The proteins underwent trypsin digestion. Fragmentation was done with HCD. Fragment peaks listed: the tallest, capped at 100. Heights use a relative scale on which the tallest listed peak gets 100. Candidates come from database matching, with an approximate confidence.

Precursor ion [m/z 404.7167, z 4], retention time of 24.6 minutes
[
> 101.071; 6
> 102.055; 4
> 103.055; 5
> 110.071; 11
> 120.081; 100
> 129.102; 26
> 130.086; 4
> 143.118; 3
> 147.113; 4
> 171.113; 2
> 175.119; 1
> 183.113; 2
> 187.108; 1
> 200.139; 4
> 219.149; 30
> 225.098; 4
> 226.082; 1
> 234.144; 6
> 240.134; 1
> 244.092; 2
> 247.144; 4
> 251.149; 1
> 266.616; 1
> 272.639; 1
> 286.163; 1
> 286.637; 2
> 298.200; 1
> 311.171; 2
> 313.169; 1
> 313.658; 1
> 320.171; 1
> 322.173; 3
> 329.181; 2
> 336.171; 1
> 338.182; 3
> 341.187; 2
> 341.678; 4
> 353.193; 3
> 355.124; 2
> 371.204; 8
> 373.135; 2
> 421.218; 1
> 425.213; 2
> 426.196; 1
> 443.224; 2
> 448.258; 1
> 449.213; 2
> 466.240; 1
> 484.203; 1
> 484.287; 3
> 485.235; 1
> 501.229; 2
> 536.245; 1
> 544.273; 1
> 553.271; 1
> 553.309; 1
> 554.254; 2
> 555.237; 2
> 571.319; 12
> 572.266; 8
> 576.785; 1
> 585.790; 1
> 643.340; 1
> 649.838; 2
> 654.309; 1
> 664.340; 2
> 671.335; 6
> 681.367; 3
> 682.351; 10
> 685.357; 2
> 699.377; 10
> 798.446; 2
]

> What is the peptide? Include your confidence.
FVAKENEVQSLHSK - firm

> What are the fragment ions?
y1 = 147.113 | y2 = 234.144 | y3 = 371.204 | y4 = 484.287 | y5 = 571.319 | y5++ = 286.163 | y6 = 699.377 | y7 = 798.446 | y10++ = 585.790 | y11++ = 649.838 | y12++ = 685.357 | b2 = 247.144 | y1-H2O = 129.102 | y1-NH3 = 130.086 | y3-H2O = 353.193 | y5-H2O = 553.309 | y6-H2O = 681.367 | y6-NH3 = 682.351 | y6-H2O++ = 341.187 | y6-NH3++ = 341.678 | y10-H2O++ = 576.785 | a2 = 219.149 | int. VA-CO = 143.118 | int. VA = 171.113 | int. AK = 200.139 | int. HS = 225.098 | int. EN-H2O = 226.082 | int. EN = 244.092 | int. LH = 251.149 | int. AKE-H2O = 311.171 | int. SLH-H2O = 320.171 | int. AKE = 329.181 | int. SLH = 338.182 | int. ENE-H2O = 355.124 | int. ENE = 373.135 | int. SLHS = 425.213 | int. AKEN = 443.224 | int. QSLH = 466.240 | int. KENE = 501.229 | Q immonium = 101.071 | E immonium = 102.055 | H immonium = 110.071 | F immonium = 120.081

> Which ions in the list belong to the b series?
b2.

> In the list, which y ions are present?
y1, y2, y3, y4, y5, y6, y7, y10, y11 and y12.

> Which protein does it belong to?
Kinectin (KTN1, Q86UP2), residues 522 to 535.